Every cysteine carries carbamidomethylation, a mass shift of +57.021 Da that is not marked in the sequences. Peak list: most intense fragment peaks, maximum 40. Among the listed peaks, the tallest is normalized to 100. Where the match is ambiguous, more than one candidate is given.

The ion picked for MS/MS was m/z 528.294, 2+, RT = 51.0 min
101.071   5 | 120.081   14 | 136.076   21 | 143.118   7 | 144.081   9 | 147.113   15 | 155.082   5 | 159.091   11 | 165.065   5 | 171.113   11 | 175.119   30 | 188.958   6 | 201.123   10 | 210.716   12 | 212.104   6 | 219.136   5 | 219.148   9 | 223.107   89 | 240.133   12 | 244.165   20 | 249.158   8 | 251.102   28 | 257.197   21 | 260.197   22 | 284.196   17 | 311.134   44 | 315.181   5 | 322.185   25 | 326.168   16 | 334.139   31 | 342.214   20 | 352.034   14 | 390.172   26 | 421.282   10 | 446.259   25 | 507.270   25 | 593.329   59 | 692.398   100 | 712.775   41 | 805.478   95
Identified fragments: Imm-F (120.08), Imm-Y (136.08), y1 (147.11), a2 (223.11), b2 (251.10), y2 (260.20), internal FGE (334.14), y4 (446.26), y5 (593.33), y6 (692.40), y7 (805.48)
Putative peptide: SYIVFGELK (99%)
Mods: none | Theoretical neutral mass: 1054.5699 Da | Explained intensity: 53% | Bond coverage: 6 of 8 | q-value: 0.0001 | Protein: Fatty acid photodecarboxylase, chloroplastic (FAP, A8JHB7) | Order not fixed by the main ion series: S1-Y2, G6-E7

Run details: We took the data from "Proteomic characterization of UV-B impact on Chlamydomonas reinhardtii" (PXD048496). The specimen is from Chlamydomonas reinhardtii. Experimental condition: material: cells, membrane-enriched pellet; treatment: control (UV-B blocked); time: 16 h; medium: High Salt Medium. The proteins were cleaved with trypsin. Analysis was carried out on Q Exactive HF.